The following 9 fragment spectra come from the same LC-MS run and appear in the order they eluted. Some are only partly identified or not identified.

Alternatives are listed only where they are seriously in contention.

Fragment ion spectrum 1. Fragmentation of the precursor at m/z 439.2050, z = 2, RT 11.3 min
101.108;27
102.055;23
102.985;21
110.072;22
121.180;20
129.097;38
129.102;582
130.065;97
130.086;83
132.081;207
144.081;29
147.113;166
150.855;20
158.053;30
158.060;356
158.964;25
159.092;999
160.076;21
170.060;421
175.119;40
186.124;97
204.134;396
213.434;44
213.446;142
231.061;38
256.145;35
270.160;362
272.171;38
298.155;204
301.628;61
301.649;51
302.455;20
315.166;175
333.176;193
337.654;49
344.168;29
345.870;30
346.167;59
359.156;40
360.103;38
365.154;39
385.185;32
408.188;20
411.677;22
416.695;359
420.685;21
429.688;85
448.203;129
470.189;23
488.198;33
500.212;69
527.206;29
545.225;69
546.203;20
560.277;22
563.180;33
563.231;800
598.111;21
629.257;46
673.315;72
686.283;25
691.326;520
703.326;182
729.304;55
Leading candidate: WKDDEGK
Assignment confidence: near certain, 99%
Molecular formula: C38H56N10O14
Calculated mass: 876.3977 Da
Explained intensity: 59%
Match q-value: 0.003
Precursor neutral mass: 876.395 Da
Assignments: 101.108 [Imm-K]; 102.055 [Imm-E]; 129.102 [y1-H2O]; 130.086 [y1-NH3]; 147.113 [y1]; 159.092 [Imm-W]; 186.124 [y2-H2O]; 204.134 [y2]; 231.061 [DD internal]; 298.155 [b2-NH3]; 315.166 [y3-H2O]; 333.176 [y3]; 337.654 [y6-NH3²⁺]; 346.167 [y6²⁺]; 359.156 [KDD internal]; 360.103 [DDE internal]; 448.203 [y4]; 488.198 [KDDE internal]; 546.203 [y5-NH3]; 563.231 [y5]; 673.315 [y6-H2O]; 691.326 [y6]

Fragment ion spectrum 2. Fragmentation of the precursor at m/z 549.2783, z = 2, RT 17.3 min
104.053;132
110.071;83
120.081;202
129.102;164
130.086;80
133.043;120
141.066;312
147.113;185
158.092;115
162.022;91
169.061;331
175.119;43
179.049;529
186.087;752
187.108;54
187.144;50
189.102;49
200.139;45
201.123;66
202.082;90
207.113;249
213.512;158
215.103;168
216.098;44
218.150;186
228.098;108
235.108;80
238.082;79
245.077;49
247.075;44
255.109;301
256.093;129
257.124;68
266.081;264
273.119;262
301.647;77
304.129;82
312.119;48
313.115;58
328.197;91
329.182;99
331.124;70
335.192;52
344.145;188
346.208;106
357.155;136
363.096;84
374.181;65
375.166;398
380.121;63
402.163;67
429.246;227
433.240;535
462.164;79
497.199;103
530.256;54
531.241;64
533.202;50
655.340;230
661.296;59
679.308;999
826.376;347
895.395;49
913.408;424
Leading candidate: VDEVPEPNAK
Assignment confidence: very likely, 90%
Molecular formula: C47H76N12O18
Calculated mass: 1096.5401 Da
Explained intensity: 15%
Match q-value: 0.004
Precursor neutral mass: 1096.542 Da
Assignments: 129.102 [y1-H2O]; 130.086 [y1-NH3]; 147.113 [y1]; 187.108 [a2]; 200.139 [y2-H2O]; 201.123 [y2-NH3]; 215.103 [b2]; 218.150 [y2]; 344.145 [b3]; 429.246 [y4]; 655.340 [y6]

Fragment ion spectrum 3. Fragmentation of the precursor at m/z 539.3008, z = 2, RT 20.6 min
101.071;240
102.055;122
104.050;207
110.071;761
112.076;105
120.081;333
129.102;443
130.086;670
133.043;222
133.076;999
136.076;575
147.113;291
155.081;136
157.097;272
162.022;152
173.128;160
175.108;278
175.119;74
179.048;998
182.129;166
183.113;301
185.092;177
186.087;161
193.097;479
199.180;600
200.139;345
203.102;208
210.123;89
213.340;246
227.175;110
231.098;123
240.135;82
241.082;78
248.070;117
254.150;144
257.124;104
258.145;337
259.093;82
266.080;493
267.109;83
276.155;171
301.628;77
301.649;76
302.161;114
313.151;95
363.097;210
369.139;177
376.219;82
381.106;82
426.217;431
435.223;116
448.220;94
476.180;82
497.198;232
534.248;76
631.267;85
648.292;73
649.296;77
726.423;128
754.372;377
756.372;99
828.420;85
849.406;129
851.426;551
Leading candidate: LLPSQYTQK
Assignment confidence: toss-up, 55%
Precursor neutral mass: 1076.587 Da
Assignments: 101.071 [Imm-Q]; 129.102 [y1-H2O]; 130.086 [y1-NH3]; 136.076 [Imm-Y]; 147.113 [y1]; 199.180 [a2]; 227.175 [b2]; 258.145 [y2-NH3]; 313.151 [PSQ internal]; 376.219 [y3]; 426.217 [y7²⁺]; 754.372 [y6]; 851.426 [y7]

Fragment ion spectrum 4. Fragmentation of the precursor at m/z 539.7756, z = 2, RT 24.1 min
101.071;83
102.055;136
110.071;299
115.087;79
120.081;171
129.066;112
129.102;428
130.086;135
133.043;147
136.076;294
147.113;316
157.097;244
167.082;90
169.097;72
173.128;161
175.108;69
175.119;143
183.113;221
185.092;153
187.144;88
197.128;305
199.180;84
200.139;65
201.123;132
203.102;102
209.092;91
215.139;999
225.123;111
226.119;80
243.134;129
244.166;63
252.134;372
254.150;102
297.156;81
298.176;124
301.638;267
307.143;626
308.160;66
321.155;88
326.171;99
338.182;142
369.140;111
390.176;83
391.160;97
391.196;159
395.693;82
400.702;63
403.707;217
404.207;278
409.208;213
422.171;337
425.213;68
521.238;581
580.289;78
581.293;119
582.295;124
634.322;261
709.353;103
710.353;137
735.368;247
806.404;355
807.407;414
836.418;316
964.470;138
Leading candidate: EITTSRSER
Assignment confidence: toss-up, 55%
Could also be: EITLSC[Carbamidomethyl]VEK [long shot, 15%]
Precursor neutral mass: 1077.537 Da
Assignments for the first candidate: 102.055 [a1]; 175.119 [y1]; 215.139 [a2]; 225.123 [b2-H2O]; 243.134 [b2]; 326.171 [b3-H2O]; 391.196 [y3]; 634.322 [y5]; 735.368 [y6]; 836.418 [y7]

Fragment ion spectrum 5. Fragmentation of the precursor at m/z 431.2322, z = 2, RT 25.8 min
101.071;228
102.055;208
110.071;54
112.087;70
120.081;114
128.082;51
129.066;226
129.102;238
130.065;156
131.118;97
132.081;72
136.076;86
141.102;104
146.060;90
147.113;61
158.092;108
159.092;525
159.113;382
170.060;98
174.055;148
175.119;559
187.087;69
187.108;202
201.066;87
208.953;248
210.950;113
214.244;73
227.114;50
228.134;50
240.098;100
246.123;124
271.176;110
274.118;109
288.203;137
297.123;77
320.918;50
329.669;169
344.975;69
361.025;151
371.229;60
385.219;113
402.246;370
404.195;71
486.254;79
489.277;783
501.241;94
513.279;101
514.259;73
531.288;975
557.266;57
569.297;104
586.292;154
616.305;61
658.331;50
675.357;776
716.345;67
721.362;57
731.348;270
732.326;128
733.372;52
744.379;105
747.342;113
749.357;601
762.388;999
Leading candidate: VSWSNLR
Assignment confidence: near certain, 98%
Molecular formula: C38H60N12O11
Calculated mass: 860.4505 Da
Explained intensity: 48%
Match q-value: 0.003
Precursor neutral mass: 860.450 Da
Assignments: 112.087 [Imm-R-NH3]; 158.092 [y1-NH3]; 159.092 [Imm-W]; 159.113 [a2]; 175.119 [y1]; 187.108 [b2]; 228.134 [NL internal]; 246.123 [SW-CO internal]; 271.176 [y2-NH3]; 274.118 [SW internal]; 288.203 [y2]; 329.669 [y5-NH3²⁺]; 385.219 [y3-NH3]; 402.246 [y3]; 489.277 [y4]; 658.331 [y5-NH3]; 675.357 [y5]; 744.379 [y6-H2O]; 762.388 [y6]

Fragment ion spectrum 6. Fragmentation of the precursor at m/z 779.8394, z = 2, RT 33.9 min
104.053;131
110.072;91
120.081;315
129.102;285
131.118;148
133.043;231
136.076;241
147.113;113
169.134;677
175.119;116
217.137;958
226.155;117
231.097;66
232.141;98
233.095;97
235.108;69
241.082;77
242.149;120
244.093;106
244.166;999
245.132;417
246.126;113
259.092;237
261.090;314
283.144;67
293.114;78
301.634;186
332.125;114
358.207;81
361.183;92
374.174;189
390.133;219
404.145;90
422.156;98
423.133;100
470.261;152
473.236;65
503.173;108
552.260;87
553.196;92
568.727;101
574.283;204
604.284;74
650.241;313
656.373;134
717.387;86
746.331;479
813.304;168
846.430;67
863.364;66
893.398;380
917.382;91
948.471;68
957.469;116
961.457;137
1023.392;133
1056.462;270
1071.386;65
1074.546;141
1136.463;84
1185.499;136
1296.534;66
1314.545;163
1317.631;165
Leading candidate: no reliable match
Precursor neutral mass: 1557.664 Da

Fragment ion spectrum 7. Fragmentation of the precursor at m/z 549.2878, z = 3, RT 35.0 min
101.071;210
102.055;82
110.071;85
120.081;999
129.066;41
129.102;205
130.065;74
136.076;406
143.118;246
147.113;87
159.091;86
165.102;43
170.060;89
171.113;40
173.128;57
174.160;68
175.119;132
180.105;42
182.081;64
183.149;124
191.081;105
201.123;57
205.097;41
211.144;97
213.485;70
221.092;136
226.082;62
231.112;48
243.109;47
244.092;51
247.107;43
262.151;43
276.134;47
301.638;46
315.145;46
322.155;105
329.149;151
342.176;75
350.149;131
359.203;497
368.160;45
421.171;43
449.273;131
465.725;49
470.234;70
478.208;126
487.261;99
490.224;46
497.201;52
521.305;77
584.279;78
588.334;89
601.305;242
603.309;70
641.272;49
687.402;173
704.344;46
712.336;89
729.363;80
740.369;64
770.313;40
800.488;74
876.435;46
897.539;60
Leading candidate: no reliable match
Precursor neutral mass: 1644.842 Da
A peptide near this m/z would explain some peaks: YWQYEFQNQPSR [z=3] - 175.119 [y1]; 262.151 [y2]; 350.149 [b2]; 359.203 [y3]; 478.208 [b3]; 487.261 [y4]; 601.305 [y5]; 641.272 [b4]; 729.363 [y6]; 770.313 [b5]; 876.435 [y7]

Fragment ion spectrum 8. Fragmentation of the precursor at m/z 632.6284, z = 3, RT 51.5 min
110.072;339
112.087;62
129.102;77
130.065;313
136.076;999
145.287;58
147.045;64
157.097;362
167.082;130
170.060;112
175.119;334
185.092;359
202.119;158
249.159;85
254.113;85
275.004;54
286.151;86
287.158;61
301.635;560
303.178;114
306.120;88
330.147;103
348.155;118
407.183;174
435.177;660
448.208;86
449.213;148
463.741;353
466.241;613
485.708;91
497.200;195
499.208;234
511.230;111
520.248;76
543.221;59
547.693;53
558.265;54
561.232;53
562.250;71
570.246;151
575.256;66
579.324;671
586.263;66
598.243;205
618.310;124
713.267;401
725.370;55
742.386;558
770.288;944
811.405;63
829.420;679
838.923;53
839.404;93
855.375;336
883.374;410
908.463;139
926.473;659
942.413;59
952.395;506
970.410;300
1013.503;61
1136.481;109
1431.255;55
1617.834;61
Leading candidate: [Gln->pyro-Glu]-QWHYDGLSPSYLYQR
Assignment confidence: near certain, 99%
Molecular formula: C89H118N22O25
Calculated mass: 1894.8638 Da
Explained intensity: 77%
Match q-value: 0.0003
Precursor neutral mass: 1894.863 Da
Assignments: 110.072 [Imm-H]; 112.087 [Imm-R-NH3]; 136.076 [Imm-Y]; 157.097 [SP-CO internal]; 167.082 [SP-H2O internal]; 175.119 [y1]; 185.092 [SP internal]; 286.151 [y2-NH3]; 303.178 [y2]; 330.147 [PSY-H2O internal]; 348.155 [PSY internal]; 407.183 [a3]; 435.177 [b3]; 449.213 [y3-NH3]; 463.741 [y7²⁺]; 466.241 [y3]; 485.708 [b8²⁺]; 570.246 [a4]; 579.324 [y4]; 598.243 [b4]; 713.267 [b5]; 742.386 [y5]; 770.288 [b6]; 811.405 [y6-H2O]; 829.420 [y6]; 855.375 [a7]; 883.374 [b7]; 908.463 [y7-H2O]; 926.473 [y7]; 942.413 [a8]; 952.395 [b8-H2O]; 970.410 [b8]; 1013.503 [y8]; 1136.481 [b10-H2O]

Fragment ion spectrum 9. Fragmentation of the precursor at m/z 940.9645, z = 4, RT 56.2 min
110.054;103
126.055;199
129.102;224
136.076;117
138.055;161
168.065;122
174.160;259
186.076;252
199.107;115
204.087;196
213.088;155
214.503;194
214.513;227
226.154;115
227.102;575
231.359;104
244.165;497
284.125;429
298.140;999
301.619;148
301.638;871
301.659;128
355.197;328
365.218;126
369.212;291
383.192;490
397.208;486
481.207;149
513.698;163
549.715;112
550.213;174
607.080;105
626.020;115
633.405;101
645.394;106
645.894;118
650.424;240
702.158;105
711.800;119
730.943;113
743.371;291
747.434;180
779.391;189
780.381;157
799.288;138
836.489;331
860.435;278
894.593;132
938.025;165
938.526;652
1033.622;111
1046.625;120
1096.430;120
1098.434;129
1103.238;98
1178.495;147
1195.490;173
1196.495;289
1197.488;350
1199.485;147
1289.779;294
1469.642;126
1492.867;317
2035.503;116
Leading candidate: unassigned
Precursor neutral mass: 3759.829 Da

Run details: Organism(s): Xenopus laevis. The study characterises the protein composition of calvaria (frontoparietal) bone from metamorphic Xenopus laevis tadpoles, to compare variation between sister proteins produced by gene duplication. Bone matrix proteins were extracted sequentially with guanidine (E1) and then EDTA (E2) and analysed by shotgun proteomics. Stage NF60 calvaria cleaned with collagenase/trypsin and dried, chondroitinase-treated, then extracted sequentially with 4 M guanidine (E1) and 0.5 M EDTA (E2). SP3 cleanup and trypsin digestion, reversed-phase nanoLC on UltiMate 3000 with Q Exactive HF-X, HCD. Conditions of this sample: material: calvaria bone (frontoparietal); time: stage NF60 (metamorphic tadpole). Enzymatic digestion was performed using trypsin. These are HCD spectra acquired on Q Exactive HF-X.